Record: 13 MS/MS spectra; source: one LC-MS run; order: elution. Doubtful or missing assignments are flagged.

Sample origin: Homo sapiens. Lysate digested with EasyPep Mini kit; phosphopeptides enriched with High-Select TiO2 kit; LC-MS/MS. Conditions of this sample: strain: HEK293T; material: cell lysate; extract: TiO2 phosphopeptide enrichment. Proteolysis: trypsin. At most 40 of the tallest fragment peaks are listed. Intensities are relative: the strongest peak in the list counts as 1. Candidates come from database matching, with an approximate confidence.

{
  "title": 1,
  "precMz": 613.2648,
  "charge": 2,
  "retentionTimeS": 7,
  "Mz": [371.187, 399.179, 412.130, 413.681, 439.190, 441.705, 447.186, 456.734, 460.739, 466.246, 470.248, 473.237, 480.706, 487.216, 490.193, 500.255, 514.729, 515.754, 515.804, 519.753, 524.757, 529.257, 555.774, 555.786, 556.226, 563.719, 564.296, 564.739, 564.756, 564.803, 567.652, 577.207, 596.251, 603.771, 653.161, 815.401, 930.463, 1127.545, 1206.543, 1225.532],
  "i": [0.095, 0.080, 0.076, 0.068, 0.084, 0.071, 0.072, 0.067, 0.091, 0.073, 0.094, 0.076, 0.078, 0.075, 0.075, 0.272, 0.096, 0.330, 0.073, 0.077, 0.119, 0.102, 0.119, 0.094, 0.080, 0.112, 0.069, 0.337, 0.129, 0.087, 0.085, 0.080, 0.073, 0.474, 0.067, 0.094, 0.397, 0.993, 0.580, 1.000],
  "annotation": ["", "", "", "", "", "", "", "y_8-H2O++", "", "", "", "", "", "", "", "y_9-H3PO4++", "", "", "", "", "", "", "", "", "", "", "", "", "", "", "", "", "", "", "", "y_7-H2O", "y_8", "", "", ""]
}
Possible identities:
1) AGS[Phospho]PGTDQERK (low, 60%)

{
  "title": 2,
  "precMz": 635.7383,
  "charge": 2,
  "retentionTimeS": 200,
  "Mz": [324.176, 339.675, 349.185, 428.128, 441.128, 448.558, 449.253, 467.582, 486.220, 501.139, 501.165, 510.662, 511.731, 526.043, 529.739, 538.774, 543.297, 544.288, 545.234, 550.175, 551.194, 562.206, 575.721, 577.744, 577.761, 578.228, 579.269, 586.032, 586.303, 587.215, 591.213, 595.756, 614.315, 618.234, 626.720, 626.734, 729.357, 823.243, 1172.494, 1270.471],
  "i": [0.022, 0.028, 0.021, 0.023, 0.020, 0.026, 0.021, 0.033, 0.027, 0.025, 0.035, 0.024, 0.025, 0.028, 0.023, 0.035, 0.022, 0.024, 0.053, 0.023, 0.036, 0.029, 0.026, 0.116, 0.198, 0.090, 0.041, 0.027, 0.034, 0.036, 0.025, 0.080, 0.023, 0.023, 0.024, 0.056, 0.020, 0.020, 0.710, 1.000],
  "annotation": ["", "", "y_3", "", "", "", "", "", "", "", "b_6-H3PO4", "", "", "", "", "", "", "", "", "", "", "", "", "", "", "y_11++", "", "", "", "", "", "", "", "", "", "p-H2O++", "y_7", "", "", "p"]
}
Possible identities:
1) DSGS[Phospho]DGHSVSSR (very low, 35%)
2) DS[Phospho]GSDGHSVSSR (very low, 35%)
3) DSGSDGHS[Phospho]VSSR (very low, 20%)
The site of the modification is ambiguous.
Source protein: FK506-binding protein 15 (FKBP15, Q5T1M5)

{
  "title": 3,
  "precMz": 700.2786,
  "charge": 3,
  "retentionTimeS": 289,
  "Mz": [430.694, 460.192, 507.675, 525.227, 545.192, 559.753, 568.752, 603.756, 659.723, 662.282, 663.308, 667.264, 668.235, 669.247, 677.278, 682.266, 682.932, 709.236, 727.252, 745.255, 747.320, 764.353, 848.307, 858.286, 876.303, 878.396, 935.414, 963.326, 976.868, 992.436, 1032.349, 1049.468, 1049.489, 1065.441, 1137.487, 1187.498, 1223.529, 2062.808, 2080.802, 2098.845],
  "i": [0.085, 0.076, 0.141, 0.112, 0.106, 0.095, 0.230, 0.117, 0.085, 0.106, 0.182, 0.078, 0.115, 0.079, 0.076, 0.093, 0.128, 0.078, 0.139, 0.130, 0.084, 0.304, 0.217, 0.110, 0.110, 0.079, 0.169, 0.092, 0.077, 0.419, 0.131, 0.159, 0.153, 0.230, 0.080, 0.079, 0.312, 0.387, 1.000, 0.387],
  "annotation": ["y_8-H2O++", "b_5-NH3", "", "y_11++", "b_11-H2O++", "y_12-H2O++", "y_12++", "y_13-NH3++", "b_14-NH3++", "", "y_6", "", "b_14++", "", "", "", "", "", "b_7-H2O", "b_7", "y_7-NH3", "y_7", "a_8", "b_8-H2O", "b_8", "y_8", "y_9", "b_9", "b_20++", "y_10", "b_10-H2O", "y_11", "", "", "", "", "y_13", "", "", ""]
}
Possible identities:
1) KM[Oxidation]SGGS[Phospho]TMSSGGGNTNNSNSK (fairly high, 95%)
Mass error: +2.2 ppm | Source protein: LIM domain-binding protein 1 (LDB1, Q86U70)

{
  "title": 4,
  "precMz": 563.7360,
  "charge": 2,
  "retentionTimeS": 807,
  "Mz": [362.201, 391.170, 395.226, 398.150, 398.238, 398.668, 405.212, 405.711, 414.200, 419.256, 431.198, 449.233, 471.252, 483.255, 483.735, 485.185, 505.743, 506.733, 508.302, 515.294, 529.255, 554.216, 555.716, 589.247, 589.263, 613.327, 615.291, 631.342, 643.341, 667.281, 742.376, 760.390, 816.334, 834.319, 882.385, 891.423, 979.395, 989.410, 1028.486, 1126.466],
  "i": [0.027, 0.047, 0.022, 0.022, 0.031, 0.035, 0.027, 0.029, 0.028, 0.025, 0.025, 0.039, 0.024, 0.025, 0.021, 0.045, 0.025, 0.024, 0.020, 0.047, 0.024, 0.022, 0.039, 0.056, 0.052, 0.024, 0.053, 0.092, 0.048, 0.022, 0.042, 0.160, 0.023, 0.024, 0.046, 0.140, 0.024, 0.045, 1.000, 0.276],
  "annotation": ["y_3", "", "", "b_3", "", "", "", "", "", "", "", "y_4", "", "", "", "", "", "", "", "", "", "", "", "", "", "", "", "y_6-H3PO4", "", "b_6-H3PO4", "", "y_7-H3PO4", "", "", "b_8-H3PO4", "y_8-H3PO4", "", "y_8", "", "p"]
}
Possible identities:
1) HMES[Phospho]LSQSK (low, 60%)
2) HMESLS[Phospho]QSK (very low, 35%)
The site of the modification is ambiguous.
Source protein: Enhancer of mRNA-decapping protein 3 (EDC3, Q96F86)

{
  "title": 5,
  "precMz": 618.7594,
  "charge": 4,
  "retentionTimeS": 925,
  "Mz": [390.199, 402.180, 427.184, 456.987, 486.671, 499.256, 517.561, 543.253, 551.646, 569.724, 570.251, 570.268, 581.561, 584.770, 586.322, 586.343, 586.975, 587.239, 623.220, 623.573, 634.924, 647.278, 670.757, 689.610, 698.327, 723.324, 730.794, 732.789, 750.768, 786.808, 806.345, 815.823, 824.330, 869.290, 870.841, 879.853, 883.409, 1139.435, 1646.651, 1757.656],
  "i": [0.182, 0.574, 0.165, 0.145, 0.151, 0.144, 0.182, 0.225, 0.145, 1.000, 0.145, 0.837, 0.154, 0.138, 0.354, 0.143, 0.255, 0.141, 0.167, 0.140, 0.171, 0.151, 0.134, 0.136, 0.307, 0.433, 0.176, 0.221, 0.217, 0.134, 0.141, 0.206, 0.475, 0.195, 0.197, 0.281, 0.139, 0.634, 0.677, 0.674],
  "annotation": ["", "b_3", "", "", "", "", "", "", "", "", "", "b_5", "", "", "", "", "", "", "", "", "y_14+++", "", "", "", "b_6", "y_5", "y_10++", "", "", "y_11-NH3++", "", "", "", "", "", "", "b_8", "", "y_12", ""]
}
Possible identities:
1) THYPAQQGEY[Phospho]QTHQPVY[Phospho]HK (fairly high, 85%)
Mass error: -0.5 ppm | Source protein: BAG family molecular chaperone regulator 3 (BAG3, O95817)

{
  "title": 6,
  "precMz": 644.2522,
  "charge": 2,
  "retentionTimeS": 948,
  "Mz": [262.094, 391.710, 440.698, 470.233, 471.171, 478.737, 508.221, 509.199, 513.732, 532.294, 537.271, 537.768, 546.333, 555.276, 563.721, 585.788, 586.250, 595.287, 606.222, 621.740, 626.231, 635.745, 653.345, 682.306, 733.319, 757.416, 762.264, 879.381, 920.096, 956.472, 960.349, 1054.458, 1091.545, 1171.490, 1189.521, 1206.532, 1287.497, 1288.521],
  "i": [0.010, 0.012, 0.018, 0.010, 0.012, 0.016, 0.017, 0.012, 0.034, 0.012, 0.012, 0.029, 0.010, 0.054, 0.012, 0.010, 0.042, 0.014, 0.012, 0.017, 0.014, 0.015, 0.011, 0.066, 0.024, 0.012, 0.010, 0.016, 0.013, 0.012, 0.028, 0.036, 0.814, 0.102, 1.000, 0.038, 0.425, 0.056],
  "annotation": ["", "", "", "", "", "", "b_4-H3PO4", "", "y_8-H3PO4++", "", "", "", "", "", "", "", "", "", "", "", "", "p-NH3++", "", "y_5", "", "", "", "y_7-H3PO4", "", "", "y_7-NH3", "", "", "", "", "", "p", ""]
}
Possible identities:
1) YFQS[Phospho]PSRS[Phospho]R (low, 50%)
2) YFQS[Phospho]PS[Phospho]RSR (very low, 30%)
3) YFQSPS[Phospho]RS[Phospho]R (very low, 10%)
The site of the modification is ambiguous.
Source protein: Serine/arginine-rich splicing factor 7 (SRSF7, Q16629)

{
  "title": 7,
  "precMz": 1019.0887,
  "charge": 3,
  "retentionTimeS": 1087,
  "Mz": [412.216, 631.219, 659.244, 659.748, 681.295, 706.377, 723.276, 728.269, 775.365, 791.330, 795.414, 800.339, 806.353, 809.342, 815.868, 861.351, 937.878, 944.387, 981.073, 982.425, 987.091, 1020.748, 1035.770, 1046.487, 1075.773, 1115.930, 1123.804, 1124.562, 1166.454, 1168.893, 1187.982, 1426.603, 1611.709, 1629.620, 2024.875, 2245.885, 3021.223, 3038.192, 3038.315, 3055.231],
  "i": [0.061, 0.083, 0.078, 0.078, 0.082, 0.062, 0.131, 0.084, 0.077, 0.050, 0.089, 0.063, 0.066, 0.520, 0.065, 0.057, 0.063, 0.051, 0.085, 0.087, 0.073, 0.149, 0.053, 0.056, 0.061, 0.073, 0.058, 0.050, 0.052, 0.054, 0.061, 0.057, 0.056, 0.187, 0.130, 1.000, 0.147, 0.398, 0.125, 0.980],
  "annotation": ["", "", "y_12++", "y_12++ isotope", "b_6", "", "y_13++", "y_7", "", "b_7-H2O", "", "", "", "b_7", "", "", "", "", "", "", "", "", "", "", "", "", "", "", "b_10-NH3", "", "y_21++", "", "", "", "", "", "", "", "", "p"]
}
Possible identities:
1) QSSYSQQPYNNQGQQQNMESS[Phospho]GSQGGR (very low, 30%)
2) QSSYSQQPYNNQGQQQNMESSGS[Phospho]QGGR (very low, 25%)
The site of the modification is ambiguous.

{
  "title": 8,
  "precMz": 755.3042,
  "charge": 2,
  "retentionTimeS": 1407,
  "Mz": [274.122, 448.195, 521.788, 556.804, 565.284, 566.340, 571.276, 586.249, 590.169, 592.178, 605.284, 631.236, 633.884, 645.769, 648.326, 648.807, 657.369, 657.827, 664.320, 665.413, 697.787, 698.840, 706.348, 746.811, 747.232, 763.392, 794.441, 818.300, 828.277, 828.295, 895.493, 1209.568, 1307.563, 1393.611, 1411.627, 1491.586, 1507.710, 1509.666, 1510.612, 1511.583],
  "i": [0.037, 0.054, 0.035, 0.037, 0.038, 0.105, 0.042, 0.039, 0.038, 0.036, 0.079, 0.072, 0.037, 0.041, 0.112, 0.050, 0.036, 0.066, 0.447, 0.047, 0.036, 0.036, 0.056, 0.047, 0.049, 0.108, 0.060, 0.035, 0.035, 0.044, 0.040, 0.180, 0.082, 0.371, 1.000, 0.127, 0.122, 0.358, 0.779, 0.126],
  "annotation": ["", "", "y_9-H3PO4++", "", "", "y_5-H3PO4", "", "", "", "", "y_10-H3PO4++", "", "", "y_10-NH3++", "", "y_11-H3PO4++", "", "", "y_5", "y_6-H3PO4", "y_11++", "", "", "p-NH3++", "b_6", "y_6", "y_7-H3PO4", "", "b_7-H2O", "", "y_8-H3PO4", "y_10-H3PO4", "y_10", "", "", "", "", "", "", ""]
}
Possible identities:
1) DSS[Phospho]FTEVPRS[Phospho]PK (fairly high, 95%)
Mass error: -0.7 ppm | Source protein: Supervillin (SVIL, O95425)

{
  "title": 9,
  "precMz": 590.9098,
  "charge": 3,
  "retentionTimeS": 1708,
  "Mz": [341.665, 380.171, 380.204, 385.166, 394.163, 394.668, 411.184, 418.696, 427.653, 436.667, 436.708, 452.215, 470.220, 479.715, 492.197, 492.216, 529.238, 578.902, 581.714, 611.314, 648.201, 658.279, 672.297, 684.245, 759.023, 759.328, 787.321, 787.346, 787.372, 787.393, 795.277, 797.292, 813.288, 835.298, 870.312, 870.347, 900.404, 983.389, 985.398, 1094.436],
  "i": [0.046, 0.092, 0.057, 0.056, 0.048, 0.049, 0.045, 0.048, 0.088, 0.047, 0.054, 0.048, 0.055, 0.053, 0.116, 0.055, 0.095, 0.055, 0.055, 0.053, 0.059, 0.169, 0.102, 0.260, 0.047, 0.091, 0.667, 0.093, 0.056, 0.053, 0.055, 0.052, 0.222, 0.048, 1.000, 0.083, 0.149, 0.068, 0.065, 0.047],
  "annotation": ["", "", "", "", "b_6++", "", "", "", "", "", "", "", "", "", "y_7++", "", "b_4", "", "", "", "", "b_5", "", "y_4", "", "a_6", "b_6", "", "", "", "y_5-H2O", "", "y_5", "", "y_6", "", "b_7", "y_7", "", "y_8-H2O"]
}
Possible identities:
1) DQREEELGEY[Phospho]YMK at M+1 (fairly high, 90%)

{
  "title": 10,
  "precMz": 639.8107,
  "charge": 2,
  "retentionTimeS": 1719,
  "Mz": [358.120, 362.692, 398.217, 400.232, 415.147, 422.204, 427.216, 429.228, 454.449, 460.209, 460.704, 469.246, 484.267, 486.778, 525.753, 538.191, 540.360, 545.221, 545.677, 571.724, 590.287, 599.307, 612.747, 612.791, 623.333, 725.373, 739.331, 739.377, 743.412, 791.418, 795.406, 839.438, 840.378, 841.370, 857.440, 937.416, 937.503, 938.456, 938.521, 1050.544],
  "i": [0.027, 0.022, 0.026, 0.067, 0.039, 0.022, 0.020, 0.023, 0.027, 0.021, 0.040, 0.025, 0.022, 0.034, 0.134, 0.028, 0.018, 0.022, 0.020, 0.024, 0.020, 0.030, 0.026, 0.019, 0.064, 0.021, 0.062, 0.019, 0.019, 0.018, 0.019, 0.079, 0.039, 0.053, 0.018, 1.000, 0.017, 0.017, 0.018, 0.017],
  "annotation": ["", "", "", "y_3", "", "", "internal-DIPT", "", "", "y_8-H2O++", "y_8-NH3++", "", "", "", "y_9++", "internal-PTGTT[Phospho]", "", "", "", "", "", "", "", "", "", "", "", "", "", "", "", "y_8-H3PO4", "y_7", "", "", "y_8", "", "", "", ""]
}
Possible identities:
1) LDIPTGTT[Phospho]PQR (low, 60%)
2) LDIPTGT[Phospho]TPQR (very low, 20%)
3) LDIPT[Phospho]GTTPQR (very low, 10%)
The site of the modification is ambiguous.
Source protein: Kinesin-like protein KIF11 (KIF11, P52732)

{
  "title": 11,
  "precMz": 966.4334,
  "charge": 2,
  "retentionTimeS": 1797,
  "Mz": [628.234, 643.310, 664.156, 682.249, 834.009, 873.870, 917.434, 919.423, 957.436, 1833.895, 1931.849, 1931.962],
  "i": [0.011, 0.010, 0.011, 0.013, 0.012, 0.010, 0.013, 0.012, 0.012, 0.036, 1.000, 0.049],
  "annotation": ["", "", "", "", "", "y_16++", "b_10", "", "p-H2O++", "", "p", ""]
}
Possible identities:
1) KGSSGNASEVS[Phospho]VAC[Carbamidomethyl]LTER (very low, 35%)
2) KGSSGNASEVSVAC[Carbamidomethyl]LT[Phospho]ER (very low, 15%)
3) KGSS[Phospho]GNASEVSVAC[Carbamidomethyl]LTER (very low, 5%)
The site of the modification is ambiguous.

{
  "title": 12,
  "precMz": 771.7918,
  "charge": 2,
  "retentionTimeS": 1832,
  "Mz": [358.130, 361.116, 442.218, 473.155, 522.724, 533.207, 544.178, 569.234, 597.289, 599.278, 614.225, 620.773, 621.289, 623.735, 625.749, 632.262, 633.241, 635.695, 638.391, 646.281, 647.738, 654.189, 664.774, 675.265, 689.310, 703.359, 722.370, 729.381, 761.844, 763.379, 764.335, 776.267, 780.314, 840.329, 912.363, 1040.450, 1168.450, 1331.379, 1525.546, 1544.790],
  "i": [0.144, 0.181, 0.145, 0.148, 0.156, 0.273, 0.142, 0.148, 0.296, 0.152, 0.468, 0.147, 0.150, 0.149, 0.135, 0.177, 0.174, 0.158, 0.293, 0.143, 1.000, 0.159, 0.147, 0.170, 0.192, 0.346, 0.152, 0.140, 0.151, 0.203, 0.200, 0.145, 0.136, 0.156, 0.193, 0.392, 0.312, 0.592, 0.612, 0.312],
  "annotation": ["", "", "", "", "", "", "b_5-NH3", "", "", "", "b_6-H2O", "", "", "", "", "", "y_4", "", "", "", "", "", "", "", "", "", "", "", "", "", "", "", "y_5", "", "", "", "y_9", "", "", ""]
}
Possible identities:
1) EMNDAAMFY[Phospho]TNR (medium, 80%)
2) EMNDAAMFYT[Phospho]NR (very low, 10%)
The site of the modification is ambiguous.
Source protein: Adenylyl cyclase-associated protein 1 (CAP1, Q01518)

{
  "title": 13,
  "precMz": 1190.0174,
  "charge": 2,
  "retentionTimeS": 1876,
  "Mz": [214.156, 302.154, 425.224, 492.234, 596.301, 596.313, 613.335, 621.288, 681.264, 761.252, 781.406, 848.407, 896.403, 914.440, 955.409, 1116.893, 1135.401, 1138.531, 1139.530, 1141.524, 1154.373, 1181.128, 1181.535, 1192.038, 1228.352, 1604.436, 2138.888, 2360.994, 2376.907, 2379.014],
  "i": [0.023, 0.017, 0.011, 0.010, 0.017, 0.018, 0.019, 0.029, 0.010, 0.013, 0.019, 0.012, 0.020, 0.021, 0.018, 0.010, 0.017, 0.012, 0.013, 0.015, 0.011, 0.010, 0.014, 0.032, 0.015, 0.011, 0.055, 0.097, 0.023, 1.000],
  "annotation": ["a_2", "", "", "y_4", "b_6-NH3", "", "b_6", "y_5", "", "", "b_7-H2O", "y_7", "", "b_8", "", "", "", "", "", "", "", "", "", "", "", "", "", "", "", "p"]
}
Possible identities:
1) QITAQAWDGTTDY[Phospho]QVEETSR (low, 55%)
2) QITAQAWDGTT[Phospho]DYQVEETSR (very low, 20%)
3) QITAQAWDGT[Phospho]TDYQVEETSR (very low, 15%)
The site of the modification is ambiguous.
Source protein: 17S U2 SnRNP complex component HTATSF1 (HTATSF1, O43719)